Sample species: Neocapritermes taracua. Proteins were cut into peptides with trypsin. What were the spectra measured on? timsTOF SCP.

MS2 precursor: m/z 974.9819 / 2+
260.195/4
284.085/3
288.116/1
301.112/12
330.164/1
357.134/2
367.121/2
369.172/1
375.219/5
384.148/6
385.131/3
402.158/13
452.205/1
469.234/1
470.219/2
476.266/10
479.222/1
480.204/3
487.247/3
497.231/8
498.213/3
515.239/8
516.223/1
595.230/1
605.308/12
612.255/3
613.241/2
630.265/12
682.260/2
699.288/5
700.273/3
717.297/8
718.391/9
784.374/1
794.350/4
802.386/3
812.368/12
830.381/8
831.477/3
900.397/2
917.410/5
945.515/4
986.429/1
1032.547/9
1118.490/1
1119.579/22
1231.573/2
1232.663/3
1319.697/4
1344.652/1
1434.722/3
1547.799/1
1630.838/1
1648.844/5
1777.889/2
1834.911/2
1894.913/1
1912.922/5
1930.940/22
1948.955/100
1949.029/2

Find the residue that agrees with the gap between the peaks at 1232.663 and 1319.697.
They sit 87.034 apart, and that matches serine (S) (residue mass 87.032).

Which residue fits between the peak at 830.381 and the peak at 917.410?
Spacing 87.029 -> serine (S), residue mass 87.032.

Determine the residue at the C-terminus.
Lysine [K].

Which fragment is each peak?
{"y2": 260.195, "b3-17": 284.085, "int. GET": 288.116, "b3": 301.112, "int. TLD": 330.164, "y3": 375.219, "b4-18": 384.148, "b4-17": 385.131, "b4": 402.158, "y4": 476.266, "a5": 487.247, "b5-18": 497.231, "b5-17": 498.213, "b5": 515.239, "y5": 605.308, "b6-18": 612.255, "b6-17": 613.241, "b6": 630.265, "b7-18": 699.288, "b7-17": 700.273, "b7": 717.297, "y6": 718.391, "a8": 802.386, "b8-18": 812.368, "b8": 830.381, "y7": 831.477, "b9": 917.410, "y8": 945.515, "b10-18": 986.429, "y9": 1032.547, "b11": 1118.490, "y10": 1119.579, "b12": 1231.573, "y11": 1232.663, "y12": 1319.697, "b13": 1344.652, "y13": 1434.722, "y14": 1547.799, "y15-18": 1630.838, "y15": 1648.844, "y16": 1777.889, "y17": 1834.911, "precursor": 1948.955}

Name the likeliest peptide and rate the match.
NGETLDSISSNLLETN[Deamidated]LK, probability 99%

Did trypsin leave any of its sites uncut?
Zero missed sites.